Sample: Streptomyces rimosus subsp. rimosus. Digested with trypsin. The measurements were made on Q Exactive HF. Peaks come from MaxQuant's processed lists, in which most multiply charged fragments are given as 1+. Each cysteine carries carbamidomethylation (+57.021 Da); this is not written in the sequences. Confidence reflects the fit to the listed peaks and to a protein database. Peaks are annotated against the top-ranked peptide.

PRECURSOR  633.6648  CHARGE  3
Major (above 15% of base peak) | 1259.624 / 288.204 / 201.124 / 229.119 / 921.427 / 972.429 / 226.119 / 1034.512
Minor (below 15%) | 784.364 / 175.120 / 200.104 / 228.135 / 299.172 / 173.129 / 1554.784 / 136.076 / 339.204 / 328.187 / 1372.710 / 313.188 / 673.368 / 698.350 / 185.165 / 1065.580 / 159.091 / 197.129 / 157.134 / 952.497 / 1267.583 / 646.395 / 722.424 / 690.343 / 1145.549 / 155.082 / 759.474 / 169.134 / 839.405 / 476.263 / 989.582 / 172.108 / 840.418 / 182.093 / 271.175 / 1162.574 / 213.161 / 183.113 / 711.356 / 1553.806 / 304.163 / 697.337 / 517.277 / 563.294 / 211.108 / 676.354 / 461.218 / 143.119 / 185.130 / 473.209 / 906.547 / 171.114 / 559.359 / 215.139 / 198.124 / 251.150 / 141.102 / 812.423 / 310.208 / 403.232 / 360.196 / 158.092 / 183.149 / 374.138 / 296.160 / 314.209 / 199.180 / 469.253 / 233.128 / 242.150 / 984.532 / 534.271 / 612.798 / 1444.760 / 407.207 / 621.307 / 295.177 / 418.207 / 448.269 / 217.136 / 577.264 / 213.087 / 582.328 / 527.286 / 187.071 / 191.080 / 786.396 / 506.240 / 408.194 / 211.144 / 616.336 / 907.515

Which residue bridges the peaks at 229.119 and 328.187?
Subtraction gives 99.068, which matches the residue mass of valine (V) (99.068).

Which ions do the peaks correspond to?
imm. Y = 136.08, internal AI-CO = 157.13, y1-NH3 = 158.09, internal QA-CO = 172.11, y1 = 175.12, internal IP-CO = 183.15, internal AI = 185.13, internal LV-CO = 185.17, internal PQ-CO = 198.12, internal QA = 200.10, a2 = 201.12, b2-H2O = 211.11, internal IP = 211.14, internal LV = 213.16, internal PQ = 226.12, internal VQ = 228.14, b2 = 229.12, internal QL = 242.15, internal LH = 251.15, y2-NH3 = 271.18, y2 = 288.20, internal VQA = 299.17, internal QAI = 313.19, b3 = 328.19, internal IPQ = 339.20, y3 = 403.23, y7²⁺ = 461.22, internal PQLH = 476.26, b5 = 527.29, y4 = 534.27, internal PQLHS = 563.29, y10-H2O²⁺ = 621.31, y5 = 697.34, y6 = 784.36, y7 = 921.43, y8 = 1034.51, y9-NH3 = 1145.55, y9 = 1162.57, y10 = 1259.62, y11 = 1372.71, y13-H2O = 1553.81, y13-NH3 = 1554.78

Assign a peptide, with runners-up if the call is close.
DLVQAIPQLHSYMDIR
Confidence: 0.99

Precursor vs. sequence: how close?
Expected m/z 633.6646; deviation +0.3 ppm.

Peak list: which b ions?
b2, b3 and b5.